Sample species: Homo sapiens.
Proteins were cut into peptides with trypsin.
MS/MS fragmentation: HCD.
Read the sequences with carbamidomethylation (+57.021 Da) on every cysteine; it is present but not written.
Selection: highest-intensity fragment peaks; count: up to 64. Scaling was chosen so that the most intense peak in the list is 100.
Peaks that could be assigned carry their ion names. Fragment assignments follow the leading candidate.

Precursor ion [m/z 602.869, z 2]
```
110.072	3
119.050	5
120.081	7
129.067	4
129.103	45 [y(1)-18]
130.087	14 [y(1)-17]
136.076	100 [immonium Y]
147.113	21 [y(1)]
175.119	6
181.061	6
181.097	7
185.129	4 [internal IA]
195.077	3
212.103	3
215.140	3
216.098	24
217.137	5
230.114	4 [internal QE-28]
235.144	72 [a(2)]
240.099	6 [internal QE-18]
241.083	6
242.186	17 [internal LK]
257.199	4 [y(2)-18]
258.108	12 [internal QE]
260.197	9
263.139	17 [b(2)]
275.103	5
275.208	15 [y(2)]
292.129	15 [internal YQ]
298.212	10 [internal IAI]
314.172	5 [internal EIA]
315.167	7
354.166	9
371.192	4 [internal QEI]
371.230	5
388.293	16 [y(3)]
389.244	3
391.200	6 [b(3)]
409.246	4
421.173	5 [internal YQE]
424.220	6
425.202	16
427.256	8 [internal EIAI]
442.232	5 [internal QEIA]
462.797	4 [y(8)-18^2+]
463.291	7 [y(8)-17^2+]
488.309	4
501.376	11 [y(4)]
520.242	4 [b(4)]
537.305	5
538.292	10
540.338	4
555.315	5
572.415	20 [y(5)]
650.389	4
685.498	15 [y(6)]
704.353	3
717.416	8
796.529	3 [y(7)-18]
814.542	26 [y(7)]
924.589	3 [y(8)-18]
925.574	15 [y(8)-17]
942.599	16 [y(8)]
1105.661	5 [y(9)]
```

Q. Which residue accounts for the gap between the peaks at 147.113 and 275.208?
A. With a residue mass of 128.095, lysine (K) matches the gap of 128.095.

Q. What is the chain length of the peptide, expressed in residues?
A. 10 residues.

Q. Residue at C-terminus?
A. Residue: lysine (K).

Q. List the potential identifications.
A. VYQEIAILKK
Conf.: firm

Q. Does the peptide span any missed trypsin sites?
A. Missed sites: 1, after K9.

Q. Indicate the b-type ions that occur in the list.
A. b2, b3 and b4.

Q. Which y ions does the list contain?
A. y1, y2, y3, y4, y5, y6, y7, y8 and y9.